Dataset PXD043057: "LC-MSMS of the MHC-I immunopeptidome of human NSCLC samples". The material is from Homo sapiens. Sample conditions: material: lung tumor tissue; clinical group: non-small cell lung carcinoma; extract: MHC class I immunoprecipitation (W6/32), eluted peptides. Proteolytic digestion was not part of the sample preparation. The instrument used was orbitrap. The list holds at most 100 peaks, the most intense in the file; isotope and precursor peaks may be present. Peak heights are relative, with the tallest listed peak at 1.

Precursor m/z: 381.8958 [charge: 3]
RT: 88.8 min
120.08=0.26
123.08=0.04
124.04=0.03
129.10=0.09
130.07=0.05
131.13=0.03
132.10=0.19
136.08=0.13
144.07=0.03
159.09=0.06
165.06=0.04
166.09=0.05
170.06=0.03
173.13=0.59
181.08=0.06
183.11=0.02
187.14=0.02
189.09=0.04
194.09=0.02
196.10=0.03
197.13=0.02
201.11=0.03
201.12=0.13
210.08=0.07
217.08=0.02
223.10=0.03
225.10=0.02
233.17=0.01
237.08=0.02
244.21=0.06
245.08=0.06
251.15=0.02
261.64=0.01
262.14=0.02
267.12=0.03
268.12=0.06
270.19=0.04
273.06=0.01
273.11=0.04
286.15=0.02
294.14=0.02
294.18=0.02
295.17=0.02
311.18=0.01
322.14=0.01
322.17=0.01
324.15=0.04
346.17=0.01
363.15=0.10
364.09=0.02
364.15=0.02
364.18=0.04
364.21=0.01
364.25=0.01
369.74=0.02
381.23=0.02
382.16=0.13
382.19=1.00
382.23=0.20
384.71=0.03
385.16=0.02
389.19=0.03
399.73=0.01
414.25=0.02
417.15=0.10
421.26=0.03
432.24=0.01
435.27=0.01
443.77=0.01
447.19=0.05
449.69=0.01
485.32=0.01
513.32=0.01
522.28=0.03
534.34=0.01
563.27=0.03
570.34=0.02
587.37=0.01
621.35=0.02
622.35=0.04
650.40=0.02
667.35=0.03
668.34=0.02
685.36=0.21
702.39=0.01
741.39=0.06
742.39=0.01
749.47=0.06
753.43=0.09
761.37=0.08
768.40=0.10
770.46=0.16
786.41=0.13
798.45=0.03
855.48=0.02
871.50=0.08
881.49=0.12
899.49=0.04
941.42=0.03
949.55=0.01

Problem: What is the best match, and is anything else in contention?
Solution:
1. REKVGDITIL	firm, 99%

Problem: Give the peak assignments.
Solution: y1 +L at 132.10 | b2 +RE at 286.15 | b3 +K at 414.25 | b4 +V at 513.32 | b5 +G at 570.34 | b6 +D at 685.36 | b7 +I at 798.45 | b7++ at 399.73 | b8 +T at 899.49 | y8-NH3++ at 421.26 | b6-H2O at 667.35 | b6-NH3 at 668.34 | b8-H2O at 881.49 | a4 at 485.32 | a7 at 770.46 | a8 at 871.50

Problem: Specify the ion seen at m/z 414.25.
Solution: Ion: b3. m/z: 414.25. Corresponds to the first 3 residues (REK), charge 1+.